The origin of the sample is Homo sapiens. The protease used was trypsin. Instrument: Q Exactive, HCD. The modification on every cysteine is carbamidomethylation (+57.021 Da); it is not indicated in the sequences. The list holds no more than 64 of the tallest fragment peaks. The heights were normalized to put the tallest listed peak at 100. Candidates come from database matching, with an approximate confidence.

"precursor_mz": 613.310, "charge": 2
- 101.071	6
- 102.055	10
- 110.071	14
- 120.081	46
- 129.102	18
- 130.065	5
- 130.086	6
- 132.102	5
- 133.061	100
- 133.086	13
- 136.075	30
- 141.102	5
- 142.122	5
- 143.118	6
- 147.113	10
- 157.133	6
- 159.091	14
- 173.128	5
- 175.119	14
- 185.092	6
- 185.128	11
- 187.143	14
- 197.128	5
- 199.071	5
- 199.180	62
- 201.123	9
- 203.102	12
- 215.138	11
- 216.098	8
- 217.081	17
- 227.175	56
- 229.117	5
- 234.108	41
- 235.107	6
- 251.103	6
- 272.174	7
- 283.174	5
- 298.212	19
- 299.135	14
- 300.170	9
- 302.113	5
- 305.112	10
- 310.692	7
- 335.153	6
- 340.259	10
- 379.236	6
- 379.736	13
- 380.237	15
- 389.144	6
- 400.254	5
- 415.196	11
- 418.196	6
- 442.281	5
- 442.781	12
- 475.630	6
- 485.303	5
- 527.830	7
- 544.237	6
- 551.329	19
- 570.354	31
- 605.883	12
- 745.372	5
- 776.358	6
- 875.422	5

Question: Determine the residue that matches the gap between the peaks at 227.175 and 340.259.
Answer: The match is leucine or isoleucine (L/I): gap 113.084, residue mass 113.084.

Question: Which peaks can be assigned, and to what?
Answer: {"y1": 133.061, "y2": 234.108, "y3": 335.153, "b2": 227.175, "b3": 340.259, "y2-H2O": 216.098, "y2-NH3": 217.081, "a2": 199.180, "internal-WDS": 389.144, "internal-IWD": 415.196, "immonium Y": 136.075, "immonium W": 159.091}

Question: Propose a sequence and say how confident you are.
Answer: LIIWDSYTTN
Probability: 0.99

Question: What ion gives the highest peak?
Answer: That's y1 at m/z 133.061, in other words the last residue (N), charge 1+.

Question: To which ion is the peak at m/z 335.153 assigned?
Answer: m/z 335.153 is identified as y3, representing the last 3 residues (TTN), charge 1+.

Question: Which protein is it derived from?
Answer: Guanine nucleotide-binding protein G(I)/G(S)/G(T) subunit beta-2 (GNB2, P62879), residues 79 to 88 (other genes whose proteins hold it: 2).

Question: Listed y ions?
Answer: y1, y2 and y3.